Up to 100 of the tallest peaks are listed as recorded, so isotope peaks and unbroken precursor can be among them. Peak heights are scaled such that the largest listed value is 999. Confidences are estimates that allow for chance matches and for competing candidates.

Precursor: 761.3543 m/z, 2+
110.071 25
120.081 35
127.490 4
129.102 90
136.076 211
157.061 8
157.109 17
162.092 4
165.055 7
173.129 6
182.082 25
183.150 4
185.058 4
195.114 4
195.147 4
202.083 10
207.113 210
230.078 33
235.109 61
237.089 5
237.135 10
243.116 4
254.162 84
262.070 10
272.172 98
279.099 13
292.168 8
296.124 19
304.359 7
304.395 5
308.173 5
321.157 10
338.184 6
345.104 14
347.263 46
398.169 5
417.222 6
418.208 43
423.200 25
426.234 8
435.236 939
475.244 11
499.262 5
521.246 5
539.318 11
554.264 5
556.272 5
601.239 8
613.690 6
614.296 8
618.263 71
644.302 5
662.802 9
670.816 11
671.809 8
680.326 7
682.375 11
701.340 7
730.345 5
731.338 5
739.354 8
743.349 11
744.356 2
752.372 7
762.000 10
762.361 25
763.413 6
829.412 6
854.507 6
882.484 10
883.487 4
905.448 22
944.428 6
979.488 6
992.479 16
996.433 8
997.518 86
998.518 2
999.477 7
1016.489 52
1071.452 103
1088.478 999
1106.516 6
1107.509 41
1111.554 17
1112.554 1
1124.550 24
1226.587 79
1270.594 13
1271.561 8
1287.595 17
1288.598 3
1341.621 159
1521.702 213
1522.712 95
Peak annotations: immonium F (120.081), immonium Y (136.076), y1 (182.082), a2 (207.113), b2 (235.109), y2-NH3 (279.099), y2 (296.124), internal-DND (345.104), b3 (398.169), b8++ (499.262), y9-NH3++ (554.264), y10++ (644.302), b11++ (670.816), b5 (682.375), b6-NH3 (752.372), b7 (882.484), b7 iso1 (883.487), b8-H2O (979.488), y8 (996.433), b8 (997.518), b8 iso1 (998.518), y9-H2O (1106.516), y9-NH3 (1107.509), b9 (1111.554), b9 iso1 (1112.554), y9 (1124.550), b10 (1226.587), y10 (1287.595), y10 iso1 (1288.598), prec (1521.702), prec iso1 (1522.712)
Match: SFYKRSLDNDNY
Certainty: 0.99
Modified residues: none
Calculated monoisotopic mass: 1520.6896 Da
Error: +2.9 ppm
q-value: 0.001
Protein: Voltage-dependent calcium channel subunit alpha-2/delta-1 (CACNA2D1, P54289)
Residues: 762-773
Protein's organism: Homo sapiens

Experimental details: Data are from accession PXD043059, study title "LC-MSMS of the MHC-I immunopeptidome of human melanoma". The sample was obtained from Homo sapiens. No digest: the peptides were measured without adding a protease. Which instrument? orbitrap.